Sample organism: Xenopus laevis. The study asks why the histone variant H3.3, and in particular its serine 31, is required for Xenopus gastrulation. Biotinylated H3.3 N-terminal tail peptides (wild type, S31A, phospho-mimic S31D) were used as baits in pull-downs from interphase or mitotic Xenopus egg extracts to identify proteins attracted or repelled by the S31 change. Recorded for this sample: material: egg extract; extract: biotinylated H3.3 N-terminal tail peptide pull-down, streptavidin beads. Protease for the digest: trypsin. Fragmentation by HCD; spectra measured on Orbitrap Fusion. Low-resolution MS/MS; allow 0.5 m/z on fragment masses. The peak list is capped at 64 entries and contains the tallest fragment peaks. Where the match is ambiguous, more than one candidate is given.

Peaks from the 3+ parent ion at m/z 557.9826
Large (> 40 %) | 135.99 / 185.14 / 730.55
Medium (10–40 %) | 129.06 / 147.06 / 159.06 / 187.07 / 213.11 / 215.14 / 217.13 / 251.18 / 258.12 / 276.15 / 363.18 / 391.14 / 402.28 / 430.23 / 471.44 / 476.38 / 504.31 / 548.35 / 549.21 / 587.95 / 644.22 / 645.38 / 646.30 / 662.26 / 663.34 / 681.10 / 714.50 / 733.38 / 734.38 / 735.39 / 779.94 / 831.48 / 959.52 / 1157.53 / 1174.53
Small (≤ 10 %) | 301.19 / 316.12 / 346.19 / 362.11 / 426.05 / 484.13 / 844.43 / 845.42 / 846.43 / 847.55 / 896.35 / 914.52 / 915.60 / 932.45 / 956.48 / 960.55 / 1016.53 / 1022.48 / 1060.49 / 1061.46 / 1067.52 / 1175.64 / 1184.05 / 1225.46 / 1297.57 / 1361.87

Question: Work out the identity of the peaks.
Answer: 147.06 y1, 276.15 y2, 391.14 y3, 504.31 y4, 831.48 y7, 959.52 y8, 1060.49 y9, 1174.53 y10, 587.95 y10(2+), 681.10 y11(2+), 730.55 y12(2+), 213.11 b2, 956.48 b8, 129.06 y1-18, 258.12 y2-18, 471.44 y8-18(2+), 185.14 a2, 159.06 immonium W, 960.55 y8+i, 1175.64 y10+i

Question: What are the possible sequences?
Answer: VIVWNTKDVILDEK, confident, 99%

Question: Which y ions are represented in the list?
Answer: y1, y2, y3, y4, y7, y8, y9, y10, y11 and y12.

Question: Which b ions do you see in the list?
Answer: b2 and b8.

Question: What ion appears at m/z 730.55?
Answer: m/z 730.55 is identified as y12(2+), representing the last 12 residues (VWNTKDVILDEK), charge 2+.

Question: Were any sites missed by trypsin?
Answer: Yes: after K7 (1 in all).